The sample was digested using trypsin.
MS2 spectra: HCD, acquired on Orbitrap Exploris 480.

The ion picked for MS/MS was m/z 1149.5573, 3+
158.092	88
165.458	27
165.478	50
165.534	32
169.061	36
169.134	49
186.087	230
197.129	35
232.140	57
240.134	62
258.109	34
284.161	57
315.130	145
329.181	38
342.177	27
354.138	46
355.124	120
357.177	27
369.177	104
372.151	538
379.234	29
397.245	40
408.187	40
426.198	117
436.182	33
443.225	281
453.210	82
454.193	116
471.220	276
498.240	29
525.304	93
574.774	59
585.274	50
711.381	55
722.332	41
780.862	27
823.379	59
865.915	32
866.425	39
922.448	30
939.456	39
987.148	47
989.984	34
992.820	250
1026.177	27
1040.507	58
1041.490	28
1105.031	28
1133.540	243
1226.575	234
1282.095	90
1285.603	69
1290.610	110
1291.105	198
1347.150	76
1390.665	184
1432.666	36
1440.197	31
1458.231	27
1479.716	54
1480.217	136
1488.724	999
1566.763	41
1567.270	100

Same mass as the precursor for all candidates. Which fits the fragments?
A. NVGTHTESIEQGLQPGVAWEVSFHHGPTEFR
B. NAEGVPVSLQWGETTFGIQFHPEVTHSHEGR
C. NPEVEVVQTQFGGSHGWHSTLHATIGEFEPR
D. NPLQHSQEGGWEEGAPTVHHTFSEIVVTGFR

The answer is B, NAEGVPVSLQWGETTFGIQFHPEVTHSHEGR. Count of matched b and y ions: 1 for A, 27 for B, 0 for C and 0 for D.

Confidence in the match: 0.99
Marked peaks: 1488.724 [y26++]; 372.151 [b4+]; 443.225 [a5+]; 471.220 [b5+]; 1133.540 [y20++]; 1226.575 [y21++]; 186.087 [b2+]; 1291.105 [y22++ isotope]; 1390.665 [y24++]; 315.130 [b3+]; 1480.217 [y26-NH3++]; 355.124 [b4-NH3+]; 454.193 [b5-NH3+]; 1290.610 [y22++]; 1567.270 [y28++ isotope]; 525.304 [internal-PVSLQ]; 1282.095 [y22-NH3++]; 158.092 [a2+]; 453.210 [b5-H2O+]; 1347.150 [y23++]; 1285.603 [y11+]; 574.774 [y10++]; 823.379 [y7+]; 1040.507 [y18++]; 232.140 [y2+]; 284.161 [internal-PVS]; 711.381 [internal-PVSLQW]; 1479.716 [y26-H2O++]; 585.274 [y5+]; 169.134 [internal-VP-CO]; 354.138 [b4-H2O+]; 1566.763 [y28++]; 722.332 [y6+]; 397.245 [internal-PVSL]; 939.456 [y16++]; 329.181 [internal-SLQ]; 1432.666 [y12+]; 169.061 [b2-NH3+]; 197.129 [internal-VP]; 989.984 [y17++]; 258.109 [internal-AEG]; 865.915 [y15++]; 1440.197 [y25++]; 922.448 [y8+]; 498.240 [y4+]; 1105.031 [y19++]; 357.177 [internal-AEGV]; 780.862 [y13++]